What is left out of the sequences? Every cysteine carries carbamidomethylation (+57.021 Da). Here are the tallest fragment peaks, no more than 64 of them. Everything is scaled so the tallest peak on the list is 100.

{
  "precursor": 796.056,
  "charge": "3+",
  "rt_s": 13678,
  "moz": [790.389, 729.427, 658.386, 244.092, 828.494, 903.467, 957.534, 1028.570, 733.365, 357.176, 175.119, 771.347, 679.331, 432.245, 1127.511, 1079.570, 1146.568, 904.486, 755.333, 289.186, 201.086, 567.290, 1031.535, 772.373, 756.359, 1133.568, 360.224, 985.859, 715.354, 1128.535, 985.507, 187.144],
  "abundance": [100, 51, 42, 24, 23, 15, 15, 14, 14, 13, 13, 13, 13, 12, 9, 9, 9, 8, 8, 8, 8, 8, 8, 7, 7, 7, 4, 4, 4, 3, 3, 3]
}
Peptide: TDSPEQLDQLLDQIGSVDGVEK 0.90
Formula: C100H164N26O41
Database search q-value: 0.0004
Protein: Transcriptional regulator, AsnC family (PP_0384, Q88QV0)
Position in protein: 115-136
Species: Pseudomonas putida
Neutral mass: 2385.146 Da
Annotation: 790.389 -> y8; 244.092 -> internal DQ; 903.467 -> y9; 733.365 -> y7; 357.176 -> internal QLD; 771.347 -> b7; 432.245 -> y4; 1127.511 -> b10; 1146.568 -> y11; 1031.535 -> y10; 772.373 -> y8-H2O; 715.354 -> y7-H2O; 1128.535 -> y11-H2O

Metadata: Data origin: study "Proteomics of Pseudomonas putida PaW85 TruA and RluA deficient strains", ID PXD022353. Organism of origin: Pseudomonas putida KT2440. Conditions of this sample: strain: PaW85 (KT2440 isogenic); material: whole cells; genotype: wild type; medium: M9 glucose + casamino acids; time: mid-log phase. Protease: trypsin. The mass spectrometer used for acquisition was LTQ Orbitrap XL.